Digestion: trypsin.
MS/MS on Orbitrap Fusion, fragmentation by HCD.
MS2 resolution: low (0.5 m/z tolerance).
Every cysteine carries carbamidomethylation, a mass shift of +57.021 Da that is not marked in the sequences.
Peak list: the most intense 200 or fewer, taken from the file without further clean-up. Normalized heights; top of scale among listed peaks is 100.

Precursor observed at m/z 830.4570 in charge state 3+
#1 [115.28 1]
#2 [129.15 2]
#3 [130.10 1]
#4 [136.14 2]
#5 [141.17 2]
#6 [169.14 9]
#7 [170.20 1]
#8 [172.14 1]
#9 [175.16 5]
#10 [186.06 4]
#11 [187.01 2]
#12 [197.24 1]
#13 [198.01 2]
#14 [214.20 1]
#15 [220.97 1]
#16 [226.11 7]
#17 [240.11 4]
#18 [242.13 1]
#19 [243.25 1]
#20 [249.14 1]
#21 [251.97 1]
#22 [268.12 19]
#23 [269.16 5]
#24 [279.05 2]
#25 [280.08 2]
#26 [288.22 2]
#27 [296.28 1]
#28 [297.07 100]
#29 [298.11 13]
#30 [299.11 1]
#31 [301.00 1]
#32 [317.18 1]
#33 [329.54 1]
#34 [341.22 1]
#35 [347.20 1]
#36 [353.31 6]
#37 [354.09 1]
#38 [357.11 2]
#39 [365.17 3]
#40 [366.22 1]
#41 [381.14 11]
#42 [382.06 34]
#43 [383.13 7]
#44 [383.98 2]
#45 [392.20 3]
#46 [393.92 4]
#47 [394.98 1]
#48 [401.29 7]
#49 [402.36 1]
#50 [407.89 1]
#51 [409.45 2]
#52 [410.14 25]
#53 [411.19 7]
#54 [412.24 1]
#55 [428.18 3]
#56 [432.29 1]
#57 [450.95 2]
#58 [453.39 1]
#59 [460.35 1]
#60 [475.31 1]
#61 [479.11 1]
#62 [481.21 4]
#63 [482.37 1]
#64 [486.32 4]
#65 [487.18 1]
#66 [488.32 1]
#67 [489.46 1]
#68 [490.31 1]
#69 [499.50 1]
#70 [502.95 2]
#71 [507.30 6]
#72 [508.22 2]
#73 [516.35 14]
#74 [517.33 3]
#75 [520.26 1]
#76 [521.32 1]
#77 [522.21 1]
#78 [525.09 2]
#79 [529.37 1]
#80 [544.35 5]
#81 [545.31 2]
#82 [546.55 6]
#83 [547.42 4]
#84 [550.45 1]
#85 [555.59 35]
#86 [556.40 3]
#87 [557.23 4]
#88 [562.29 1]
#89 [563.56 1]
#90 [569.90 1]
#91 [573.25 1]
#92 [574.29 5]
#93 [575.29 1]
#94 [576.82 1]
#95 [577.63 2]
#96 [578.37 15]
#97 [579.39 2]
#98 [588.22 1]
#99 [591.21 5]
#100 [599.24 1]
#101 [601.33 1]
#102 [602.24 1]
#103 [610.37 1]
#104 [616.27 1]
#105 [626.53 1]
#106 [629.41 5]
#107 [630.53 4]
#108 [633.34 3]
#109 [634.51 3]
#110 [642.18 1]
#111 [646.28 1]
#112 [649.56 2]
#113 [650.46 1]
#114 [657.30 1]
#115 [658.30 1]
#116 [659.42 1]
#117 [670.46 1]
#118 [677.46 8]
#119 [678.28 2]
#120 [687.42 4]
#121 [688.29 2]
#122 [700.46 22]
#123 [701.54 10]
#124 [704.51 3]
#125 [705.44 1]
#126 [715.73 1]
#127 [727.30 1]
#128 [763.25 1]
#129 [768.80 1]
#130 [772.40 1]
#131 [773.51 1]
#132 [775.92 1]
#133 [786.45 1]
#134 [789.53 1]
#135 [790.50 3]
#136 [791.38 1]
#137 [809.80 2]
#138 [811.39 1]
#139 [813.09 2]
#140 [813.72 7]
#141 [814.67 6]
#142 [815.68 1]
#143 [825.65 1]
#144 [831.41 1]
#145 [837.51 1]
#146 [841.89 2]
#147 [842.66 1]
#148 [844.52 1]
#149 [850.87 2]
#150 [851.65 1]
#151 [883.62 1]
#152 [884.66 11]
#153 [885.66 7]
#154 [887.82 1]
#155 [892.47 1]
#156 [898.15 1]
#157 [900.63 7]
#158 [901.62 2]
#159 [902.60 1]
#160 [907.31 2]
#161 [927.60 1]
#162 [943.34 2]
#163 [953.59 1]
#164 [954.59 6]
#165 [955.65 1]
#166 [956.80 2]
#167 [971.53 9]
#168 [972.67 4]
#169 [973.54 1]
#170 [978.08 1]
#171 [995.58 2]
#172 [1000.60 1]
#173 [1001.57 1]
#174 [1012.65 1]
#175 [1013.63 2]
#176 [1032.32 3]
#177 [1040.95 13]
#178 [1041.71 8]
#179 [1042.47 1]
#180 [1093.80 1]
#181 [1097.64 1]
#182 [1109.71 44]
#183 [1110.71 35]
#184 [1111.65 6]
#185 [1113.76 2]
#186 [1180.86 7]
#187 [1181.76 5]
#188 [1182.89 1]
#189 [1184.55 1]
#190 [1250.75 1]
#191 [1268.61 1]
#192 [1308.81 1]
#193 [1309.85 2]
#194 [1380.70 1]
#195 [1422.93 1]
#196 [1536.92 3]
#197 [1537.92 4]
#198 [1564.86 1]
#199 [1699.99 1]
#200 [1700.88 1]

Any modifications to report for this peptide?
Yes, specifically cyclisation to pyroglutamate on the N-terminus.

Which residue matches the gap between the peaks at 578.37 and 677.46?
The residue mass of valine (V) is 99.07, which matches the gap of 99.09.

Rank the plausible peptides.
{"(pyro)-QGQIPAVIYGGNQAPQAIAIDLIR": "near certain, 99%"}

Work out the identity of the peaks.
175.16: y1, 288.22: y2, 401.29: y3, 516.35: y4, 629.41: y5, 700.46: y6, 813.72: y7, 884.66: y8, 1109.71: y10, 555.59: y10 2+, 1536.92: y15, 1040.95: y20 2+, 169.14: b2, 297.07: b3, 410.14: b4, 507.30: b5, 578.37: b6, 677.46: b7, 790.50: b8, 1309.85: b13, 280.08: b3-NH3, 392.20: b4-H2O, 402.36: y3 M+1, 411.19: b4 M+1, 508.22: b5 M+1, 517.33: y4 M+1, 579.39: b6 M+1, 678.28: b7 M+1, 701.54: y6 M+1, 791.38: b8 M+1, 885.66: y8 M+1, 1110.71: y10 M+1

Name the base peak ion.
m/z 297.07: b3, the first 3 residues (QGQ), charge 1+.